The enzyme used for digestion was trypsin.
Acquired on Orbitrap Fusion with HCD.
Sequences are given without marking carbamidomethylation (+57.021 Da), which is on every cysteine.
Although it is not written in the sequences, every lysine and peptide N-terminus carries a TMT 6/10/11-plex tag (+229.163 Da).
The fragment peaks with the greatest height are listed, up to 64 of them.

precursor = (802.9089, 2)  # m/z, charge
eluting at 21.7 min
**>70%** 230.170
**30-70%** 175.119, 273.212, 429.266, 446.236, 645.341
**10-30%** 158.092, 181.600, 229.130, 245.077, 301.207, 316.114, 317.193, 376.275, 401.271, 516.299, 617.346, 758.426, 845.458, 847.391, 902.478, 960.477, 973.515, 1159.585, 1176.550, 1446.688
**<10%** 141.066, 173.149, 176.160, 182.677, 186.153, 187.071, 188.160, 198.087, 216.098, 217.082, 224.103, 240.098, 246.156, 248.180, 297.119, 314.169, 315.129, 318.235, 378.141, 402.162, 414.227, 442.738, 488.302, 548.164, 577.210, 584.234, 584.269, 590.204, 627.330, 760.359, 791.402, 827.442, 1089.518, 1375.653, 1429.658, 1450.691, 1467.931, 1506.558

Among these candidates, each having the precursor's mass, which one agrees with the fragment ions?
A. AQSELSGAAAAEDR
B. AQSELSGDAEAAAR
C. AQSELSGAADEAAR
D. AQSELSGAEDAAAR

Candidate C. How many b and y ions does each candidate match? 14 for A, 15 for B, 18 for C and 16 for D.

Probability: 99%
Marked peaks:
158.09 → y1-NH3
175.12 → y1
187.07 → int AD
198.09 → int QS-H2O
216.10 → int QS
217.08 → int SE
229.13 → y2-NH3
230.17 → cleaved tag
245.08 → int DE
246.16 → y2
273.21 → a1
301.21 → b1
315.13 → int GAAD
316.11 → int ADE
317.19 → y3
401.27 → a2
429.27 → b2
446.24 → y4
488.30 → a3
516.30 → b3
617.35 → a4
627.33 → b4-H2O
645.34 → b4
758.43 → b5
760.36 → y8
827.44 → b6-H2O
845.46 → b6
847.39 → y9
902.48 → b7
960.48 → y10
973.52 → b8
1089.52 → y11
1159.59 → b10
1176.55 → y12